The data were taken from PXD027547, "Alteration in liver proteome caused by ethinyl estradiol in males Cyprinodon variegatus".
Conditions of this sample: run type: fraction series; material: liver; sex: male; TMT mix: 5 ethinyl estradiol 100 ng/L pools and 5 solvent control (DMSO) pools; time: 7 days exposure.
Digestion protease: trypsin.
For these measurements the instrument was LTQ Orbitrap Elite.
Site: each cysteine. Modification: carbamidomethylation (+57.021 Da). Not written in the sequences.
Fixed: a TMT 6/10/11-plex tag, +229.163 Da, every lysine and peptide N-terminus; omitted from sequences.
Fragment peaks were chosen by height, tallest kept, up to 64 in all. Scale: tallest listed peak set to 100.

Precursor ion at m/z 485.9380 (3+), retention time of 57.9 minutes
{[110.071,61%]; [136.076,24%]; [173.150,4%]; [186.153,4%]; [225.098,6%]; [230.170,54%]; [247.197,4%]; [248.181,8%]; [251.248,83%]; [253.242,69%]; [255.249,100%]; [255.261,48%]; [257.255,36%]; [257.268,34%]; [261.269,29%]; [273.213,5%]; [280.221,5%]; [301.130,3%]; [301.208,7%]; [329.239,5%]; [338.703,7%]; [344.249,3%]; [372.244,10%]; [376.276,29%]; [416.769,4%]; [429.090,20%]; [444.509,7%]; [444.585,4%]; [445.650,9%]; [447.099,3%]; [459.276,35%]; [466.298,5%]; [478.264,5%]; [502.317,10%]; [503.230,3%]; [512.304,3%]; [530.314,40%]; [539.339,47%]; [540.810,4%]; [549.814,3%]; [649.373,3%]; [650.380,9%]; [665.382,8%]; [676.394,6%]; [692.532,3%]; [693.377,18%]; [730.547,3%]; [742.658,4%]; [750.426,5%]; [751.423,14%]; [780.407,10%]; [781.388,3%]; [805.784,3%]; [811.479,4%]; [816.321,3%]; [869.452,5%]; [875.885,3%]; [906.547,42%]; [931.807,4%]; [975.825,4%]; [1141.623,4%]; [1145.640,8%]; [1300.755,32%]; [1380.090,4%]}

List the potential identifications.
- AASAYSHYK (secure, 99%)

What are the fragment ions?
immonium H: 110.071
immonium Y: 136.076
intact tag: 230.170
a1: 273.213
b1: 301.208
y3^2: 338.703
a2: 344.249
b2: 372.244
y1: 376.276
b3: 459.276
a4: 502.317
b4-H2O: 512.304
b4: 530.314
y2: 539.339
a5: 665.382
y3: 676.394
b5: 693.377
b6: 780.407

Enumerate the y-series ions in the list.
y1, y2 and y3.

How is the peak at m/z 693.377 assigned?
m/z 693.377 is b5: the first 5 residues (AASAY), charge 1+.